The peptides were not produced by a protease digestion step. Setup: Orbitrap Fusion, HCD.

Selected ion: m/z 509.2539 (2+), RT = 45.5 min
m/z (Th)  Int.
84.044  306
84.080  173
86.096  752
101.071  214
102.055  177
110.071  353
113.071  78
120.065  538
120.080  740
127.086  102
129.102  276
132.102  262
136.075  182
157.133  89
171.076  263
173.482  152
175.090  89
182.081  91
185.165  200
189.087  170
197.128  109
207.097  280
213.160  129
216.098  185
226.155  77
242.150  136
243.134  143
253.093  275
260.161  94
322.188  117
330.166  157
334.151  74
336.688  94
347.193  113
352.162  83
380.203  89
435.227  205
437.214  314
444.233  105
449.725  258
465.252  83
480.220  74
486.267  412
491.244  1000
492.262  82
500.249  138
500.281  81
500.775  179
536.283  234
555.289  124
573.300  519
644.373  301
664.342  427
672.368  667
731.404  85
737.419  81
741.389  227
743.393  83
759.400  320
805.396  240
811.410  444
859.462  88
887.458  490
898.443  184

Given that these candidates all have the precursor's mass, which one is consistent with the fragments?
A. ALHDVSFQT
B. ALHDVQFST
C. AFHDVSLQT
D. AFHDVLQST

ALHDVQFST, option B.

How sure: 99%
Labelled peaks: Q-NH3 immonium = 84.044, L/I immonium = 86.096, Q immonium = 101.071, y1-H2O = 102.055, H immonium = 110.071, y1 = 120.065, F immonium = 120.080, a2 = 157.133, y2-H2O = 189.087, y2 = 207.097, b3 = 322.188, int HDV = 352.162, b4 = 437.214, b8 2+ = 449.725, int HDVQ = 480.220, precursor-H2O 2+ = 500.249, b5 = 536.283, b6 = 664.342, b7 = 811.410, b8 = 898.443
Another precursor seems to contribute: RTLDSVSQI (2+, m/z 509.78): y1 = 132.102, y2 = 260.161, y3 = 347.193, b4 = 486.267, b5 = 573.300, b6 = 672.368, b7 = 759.400, b8 = 887.458